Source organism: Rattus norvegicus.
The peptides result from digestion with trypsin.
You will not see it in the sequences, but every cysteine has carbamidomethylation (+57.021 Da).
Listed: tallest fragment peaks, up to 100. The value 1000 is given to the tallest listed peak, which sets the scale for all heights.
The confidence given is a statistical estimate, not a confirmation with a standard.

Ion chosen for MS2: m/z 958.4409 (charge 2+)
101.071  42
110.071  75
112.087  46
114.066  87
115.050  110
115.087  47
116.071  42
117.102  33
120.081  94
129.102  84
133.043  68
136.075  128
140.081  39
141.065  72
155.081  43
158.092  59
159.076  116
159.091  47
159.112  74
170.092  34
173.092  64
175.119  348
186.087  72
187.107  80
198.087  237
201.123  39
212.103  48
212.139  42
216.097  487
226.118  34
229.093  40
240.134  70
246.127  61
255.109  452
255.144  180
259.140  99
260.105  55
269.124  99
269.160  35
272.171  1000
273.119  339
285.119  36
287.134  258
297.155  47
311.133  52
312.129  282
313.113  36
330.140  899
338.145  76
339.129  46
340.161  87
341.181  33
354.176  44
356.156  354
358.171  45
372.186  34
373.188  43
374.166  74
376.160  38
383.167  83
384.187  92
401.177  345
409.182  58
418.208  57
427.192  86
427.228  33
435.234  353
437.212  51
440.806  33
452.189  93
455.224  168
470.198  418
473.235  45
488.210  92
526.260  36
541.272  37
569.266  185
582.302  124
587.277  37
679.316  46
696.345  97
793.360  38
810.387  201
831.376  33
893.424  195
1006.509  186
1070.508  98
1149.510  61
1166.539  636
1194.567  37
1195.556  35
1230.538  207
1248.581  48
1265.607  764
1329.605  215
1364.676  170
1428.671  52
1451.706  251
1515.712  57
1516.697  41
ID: (carb)-ATGGASVVCLM(ox)NNFYPR (0.90)
Elemental formula: C81H126N24O26S2; Calculated mass: 1914.8717 Da; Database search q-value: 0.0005; Stretches of unproven order: L10-M11
Explained peaks:
| m/z | ion |
|---|---|
| 272.171 | y2 |
| 330.140 | b4 |
| 1265.607 | y10-CH4SO |
| 1166.539 | y9-CH4SO |
| 216.097 | b2 |
| 255.109 | b3-H2O |
| 470.198 | b6-H2O |
| 435.234 | y3 |
| 175.119 | y1 |
| 401.177 | b5 |
| 273.119 | b3 |
| 312.129 | b4-H2O |
| 287.134 | int. TGGA |
| 1451.706 | y12-CH4SO |
| 198.087 | b2-H2O |
| 1329.605 | y10 |
| 1230.538 | y9 |
| 810.387 | y6 |
| 893.424 | y7-CH4SO |
| 1006.509 | y8-CH4SO |
| 569.266 | b7-H2O |
| 255.144 | y2-NH3 |
| 1364.676 | y11-CH4SO |
| 136.075 | imm(Y) |
| 582.302 | y4 |
| 159.076 | int. TG |
| 115.050 | b1 |
| 1070.508 | y8 |
| 696.345 | y5 |
| 120.081 | imm(F) |
| 488.210 | b6 |
| 383.167 | b5-H2O |
| 187.107 | int. SV |
| 159.112 | int. SV-CO |
| 141.065 | int. TG-H2O |
| 186.087 | int. GGA |
| 133.043 | imm(C(cam)) |
| 158.092 | y1-NH3 |
| 418.208 | y3-NH3 |
| 1515.712 | y12 |
| 260.105 | int. VC |
| 1428.671 | y11 |
| 112.087 | imm(R-NH3) |
| 679.316 | y5-NH3 |
| 373.188 | int. VCL |
| 229.093 | int. NN |
| 376.160 | int. NNF |
| 793.360 | y6-NH3 |
| 587.277 | b7 |